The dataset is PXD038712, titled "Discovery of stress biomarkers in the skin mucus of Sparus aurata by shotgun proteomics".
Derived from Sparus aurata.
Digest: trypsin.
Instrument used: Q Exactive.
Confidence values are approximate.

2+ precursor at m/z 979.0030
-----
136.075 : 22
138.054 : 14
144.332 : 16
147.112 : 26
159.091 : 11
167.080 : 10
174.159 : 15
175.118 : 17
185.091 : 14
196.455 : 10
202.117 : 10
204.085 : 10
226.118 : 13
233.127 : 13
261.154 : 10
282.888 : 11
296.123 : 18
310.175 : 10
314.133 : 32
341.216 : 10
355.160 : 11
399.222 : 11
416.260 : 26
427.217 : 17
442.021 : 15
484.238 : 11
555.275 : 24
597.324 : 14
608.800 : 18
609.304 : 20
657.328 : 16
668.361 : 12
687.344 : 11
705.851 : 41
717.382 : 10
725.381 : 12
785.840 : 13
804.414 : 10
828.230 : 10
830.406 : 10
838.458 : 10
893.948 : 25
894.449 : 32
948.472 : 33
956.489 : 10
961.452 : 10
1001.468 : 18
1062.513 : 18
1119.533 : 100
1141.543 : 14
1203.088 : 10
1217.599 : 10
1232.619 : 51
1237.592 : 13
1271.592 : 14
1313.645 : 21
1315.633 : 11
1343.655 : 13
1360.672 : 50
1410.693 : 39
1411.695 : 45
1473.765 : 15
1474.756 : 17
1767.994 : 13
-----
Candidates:
1. GLPSEIQLGNGSSVSDAVAR (confidence 99%)
Mass error: +0.1 ppm; Intensity explained: 47%; Cleavages seen: 11 of 19; From protein: Plakophilin 3a (PKP3, A0A671U3G5); Residues: 24-43; Observed mass: 1955.991 Da
Assignments: 175.12: y1, 296.12: PSE-H2O internal, 314.13: PSE internal, 416.26: y4, 427.22: LPSE internal, 484.24: b5, 555.28: PSEIQ internal, 597.32: b6, 668.36: PSEIQL internal, 717.38: y7, 725.38: b7, 804.41: y8, 838.46: b8, 893.95: y18 2+, 894.45: y18 2+ isotope, 948.47: y10, 1062.51: y11, 1119.53: y12, 1232.62: y13, 1343.66: y14-NH3, 1360.67: y14, 1473.77: y15, 1474.76: y15 isotope